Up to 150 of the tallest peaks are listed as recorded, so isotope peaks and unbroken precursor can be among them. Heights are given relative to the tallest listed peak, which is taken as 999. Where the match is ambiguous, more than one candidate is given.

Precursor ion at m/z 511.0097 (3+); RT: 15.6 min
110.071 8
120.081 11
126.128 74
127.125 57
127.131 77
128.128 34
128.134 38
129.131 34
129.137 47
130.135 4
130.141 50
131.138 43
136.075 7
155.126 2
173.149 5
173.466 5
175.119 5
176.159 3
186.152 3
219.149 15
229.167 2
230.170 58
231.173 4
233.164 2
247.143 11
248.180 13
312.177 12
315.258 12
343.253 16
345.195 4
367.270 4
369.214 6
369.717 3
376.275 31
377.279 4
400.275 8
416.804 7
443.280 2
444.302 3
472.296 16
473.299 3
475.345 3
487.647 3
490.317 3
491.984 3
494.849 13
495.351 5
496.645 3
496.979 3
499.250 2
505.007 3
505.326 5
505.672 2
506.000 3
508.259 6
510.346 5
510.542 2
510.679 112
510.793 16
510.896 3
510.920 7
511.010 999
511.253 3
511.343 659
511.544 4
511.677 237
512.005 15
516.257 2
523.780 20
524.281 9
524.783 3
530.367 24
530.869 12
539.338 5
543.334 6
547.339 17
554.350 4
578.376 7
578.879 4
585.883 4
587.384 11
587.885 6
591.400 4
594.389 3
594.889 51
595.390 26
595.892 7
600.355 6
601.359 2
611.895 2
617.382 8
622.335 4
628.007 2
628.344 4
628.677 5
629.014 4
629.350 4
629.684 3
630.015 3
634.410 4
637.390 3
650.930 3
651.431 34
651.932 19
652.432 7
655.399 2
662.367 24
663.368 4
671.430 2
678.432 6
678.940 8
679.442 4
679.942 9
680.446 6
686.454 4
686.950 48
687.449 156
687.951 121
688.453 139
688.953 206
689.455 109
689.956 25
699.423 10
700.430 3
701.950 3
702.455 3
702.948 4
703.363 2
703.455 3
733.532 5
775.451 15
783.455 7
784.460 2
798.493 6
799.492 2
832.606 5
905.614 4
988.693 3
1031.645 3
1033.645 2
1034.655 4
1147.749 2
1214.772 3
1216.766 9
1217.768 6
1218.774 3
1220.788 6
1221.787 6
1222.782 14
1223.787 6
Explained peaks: y1 +K(tmt) at 376.275, y2 +K(tmt) at 733.532, y2++ at 367.270, y3 +V at 832.606, y3++ at 416.804, y5 +GV at 988.693, y5++ at 494.849, y6++ +A at 530.367, y7++ +E at 594.889, b1 +(tmt)-I at 343.253, b2 +E at 472.296, b3 +A at 543.334, b4 +G at 600.355, b5 +V at 699.423, b6 +V at 798.493, b7++ +K(tmt) at 578.376, y7-H2O++ at 585.883, a1 at 315.258, a2 at 444.302, a5 at 671.430, parent-H2O+++ at 505.007, parent+++ at 511.010, whole tag at 230.170, tag reporter at 126.128, tag reporter at 127.125, tag reporter at 127.131, tag reporter at 128.128, tag reporter at 128.134, tag reporter at 129.131, tag reporter at 129.137, tag reporter at 130.135, tag reporter at 130.141, tag reporter at 131.138, whole tag isotope at 231.173, y1 isotope at 377.279, b2 isotope at 473.299, y5++ isotope at 495.351, parent+++ isotope at 511.343, parent+++ 2nd isotope at 511.677, y6++ isotope at 530.869, b7++ isotope at 578.879, y7++ isotope at 595.390, y7++ 2nd isotope at 595.892, b4 isotope at 601.359, b5 isotope at 700.430, b6 isotope at 799.492
Shortlist:
#1 (tmt)-IEAGVVK(tmt)K(tmt)	0.99
PTMs: a TMT 6/10/11-plex tag on the N-terminus, a TMT 6/10/11-plex tag on K7 and a TMT 6/10/11-plex tag on K8; Calculated monoisotopic mass: 1530.0113 Da; Bonds covered: 7 of 7; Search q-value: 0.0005; Source protein: Elongation factor 1-alpha (CTHT_0042620, G0SAK6); Position in protein: 538-545; Taxon: Chaetomium thermophilum; Order not fixed by the main ion series: none

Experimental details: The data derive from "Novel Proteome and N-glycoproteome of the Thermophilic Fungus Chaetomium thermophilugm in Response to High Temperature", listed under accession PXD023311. In terms of species, the sample is from Thermochaetoides thermophila. Sample details: strain: CGMCC 3.17990; material: mycelium; medium: CCM medium; time: 3 days growth; temperature: 30, 50 and 55 °C mixed in one TMT set; fraction: 16. Digestion enzyme: trypsin. Fragment spectra were generated by HCD and measured on Q Exactive Plus.